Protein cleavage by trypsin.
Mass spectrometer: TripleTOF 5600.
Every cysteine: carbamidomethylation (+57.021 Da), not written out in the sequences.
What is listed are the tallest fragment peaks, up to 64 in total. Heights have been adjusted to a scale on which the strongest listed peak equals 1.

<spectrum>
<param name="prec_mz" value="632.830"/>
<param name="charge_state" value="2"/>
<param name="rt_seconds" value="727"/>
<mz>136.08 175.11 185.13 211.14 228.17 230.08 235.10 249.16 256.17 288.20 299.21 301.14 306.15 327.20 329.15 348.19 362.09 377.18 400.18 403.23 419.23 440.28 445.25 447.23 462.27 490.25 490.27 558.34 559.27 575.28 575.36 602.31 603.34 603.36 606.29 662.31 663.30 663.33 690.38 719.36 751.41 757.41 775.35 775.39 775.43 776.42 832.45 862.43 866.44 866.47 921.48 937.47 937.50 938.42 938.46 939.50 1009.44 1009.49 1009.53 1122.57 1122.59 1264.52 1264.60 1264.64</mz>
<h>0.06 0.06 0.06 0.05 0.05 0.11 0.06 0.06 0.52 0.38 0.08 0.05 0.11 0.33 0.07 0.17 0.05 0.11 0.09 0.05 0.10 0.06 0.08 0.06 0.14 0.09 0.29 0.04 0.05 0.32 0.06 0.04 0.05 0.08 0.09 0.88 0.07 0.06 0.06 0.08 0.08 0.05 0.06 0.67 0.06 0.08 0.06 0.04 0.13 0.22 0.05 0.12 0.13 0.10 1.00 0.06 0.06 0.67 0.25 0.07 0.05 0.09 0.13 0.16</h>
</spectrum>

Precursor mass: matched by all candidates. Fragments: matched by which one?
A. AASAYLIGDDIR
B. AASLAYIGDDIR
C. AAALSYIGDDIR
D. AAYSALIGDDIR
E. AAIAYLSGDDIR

Answer: E
Looking at matched b and y ions, we get 6 for A, 6 for B, 8 for C, 7 for D and 13 for E.

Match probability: 99%
Assigned peaks: imm Y at 136.08, b3 at 256.17, y2 at 288.20, a4 at 299.21, b4 at 327.20, IAY internal at 348.19, y3 at 403.23, AIAY internal at 419.23, a5 at 462.27, b5 at 490.27, y5 at 575.28, y6 at 662.31, b7 at 690.38, y7 at 775.39, b9 at 862.43, y8 at 938.46, y9 at 1009.49, y10 at 1122.59